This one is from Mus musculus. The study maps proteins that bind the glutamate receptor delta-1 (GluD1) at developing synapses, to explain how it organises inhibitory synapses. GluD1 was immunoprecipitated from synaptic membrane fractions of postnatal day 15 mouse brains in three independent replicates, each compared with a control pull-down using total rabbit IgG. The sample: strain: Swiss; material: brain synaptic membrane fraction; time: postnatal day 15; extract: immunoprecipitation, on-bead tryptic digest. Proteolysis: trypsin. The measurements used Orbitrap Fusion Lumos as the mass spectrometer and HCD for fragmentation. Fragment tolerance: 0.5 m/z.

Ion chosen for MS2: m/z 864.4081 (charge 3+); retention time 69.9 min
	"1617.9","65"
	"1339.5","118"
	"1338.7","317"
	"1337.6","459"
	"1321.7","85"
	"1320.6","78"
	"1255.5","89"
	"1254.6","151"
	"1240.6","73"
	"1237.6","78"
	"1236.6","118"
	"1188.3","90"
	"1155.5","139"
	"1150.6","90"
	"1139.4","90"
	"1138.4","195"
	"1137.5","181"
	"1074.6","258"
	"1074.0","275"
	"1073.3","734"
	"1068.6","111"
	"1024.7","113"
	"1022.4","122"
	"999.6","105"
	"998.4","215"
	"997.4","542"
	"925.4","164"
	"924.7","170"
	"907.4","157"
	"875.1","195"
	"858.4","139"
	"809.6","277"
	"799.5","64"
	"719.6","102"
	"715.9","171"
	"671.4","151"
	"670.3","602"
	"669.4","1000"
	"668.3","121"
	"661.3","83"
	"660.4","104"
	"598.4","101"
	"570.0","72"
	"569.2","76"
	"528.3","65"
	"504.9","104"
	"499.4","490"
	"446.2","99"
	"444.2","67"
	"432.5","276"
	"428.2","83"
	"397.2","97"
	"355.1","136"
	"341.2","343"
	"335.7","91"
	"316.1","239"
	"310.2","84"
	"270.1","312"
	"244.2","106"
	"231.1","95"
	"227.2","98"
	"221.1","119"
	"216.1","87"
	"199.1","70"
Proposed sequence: TFTVTEM(ox)VTEVPGDAPTEPEKPEA (highly likely, 90%)
Mods: oxidation on M7; Calculated mass: 2590.1996 Da; Matched intensity: 53%; Source protein: Immunoglobulin G-binding protein G (spg, P06654); Location: 347-370; Taxon: Streptococcus sp.; Termini: one end was not made by the enzyme
Explained peaks:
	"1617.9","65" = none
	"1339.5","118" = none
	"1338.7","317" = y(13) isotope
	"1337.6","459" = y(13)
	"1321.7","85" = none
	"1320.6","78" = y(13)-NH3
	"1255.5","89" = b(11) isotope
	"1254.6","151" = b(11)
	"1240.6","73" = y(12)
	"1237.6","78" = none
	"1236.6","118" = b(11)-H2O or y(23)-H2O++
	"1188.3","90" = none
	"1155.5","139" = b(10)
	"1150.6","90" = none
	"1139.4","90" = none
	"1138.4","195" = b(21)++ or b(10)-NH3
	"1137.5","181" = b(10)-H2O
	"1074.6","258" = b(20)++
	"1074.0","275" = none
	"1073.3","734" = none
	"1068.6","111" = y(10)
	"1024.7","113" = none
	"1022.4","122" = none
	"999.6","105" = none
	"998.4","215" = y(9) isotope
	"997.4","542" = y(9)
	"925.4","164" = none
	"924.7","170" = none
	"907.4","157" = b(8)-H2O
	"875.1","195" = none
	"858.4","139" = prec-H2O+++
	"809.6","277" = none
	"799.5","64" = y(7)
	"719.6","102" = none
	"715.9","171" = none
	"671.4","151" = y(6) isotope
	"670.3","602" = y(6)
	"669.4","1000" = y(13)++
	"668.3","121" = none
	"661.3","83" = none
	"660.4","104" = y(13)-H2O++
	"598.4","101" = none
	"570.0","72" = none
	"569.2","76" = none
	"528.3","65" = none
	"504.9","104" = none
	"499.4","490" = y(9)++
	"446.2","99" = none
	"444.2","67" = y(4)
	"432.5","276" = none
	"428.2","83" = none
	"397.2","97" = none
	"355.1","136" = none
	"341.2","343" = none
	"335.7","91" = y(6)++
	"316.1","239" = y(3)
	"310.2","84" = none
	"270.1","312" = none
	"244.2","106" = none
	"231.1","95" = b(2)-H2O
	"227.2","98" = none
	"221.1","119" = a(2)
	"216.1","87" = none
	"199.1","70" = none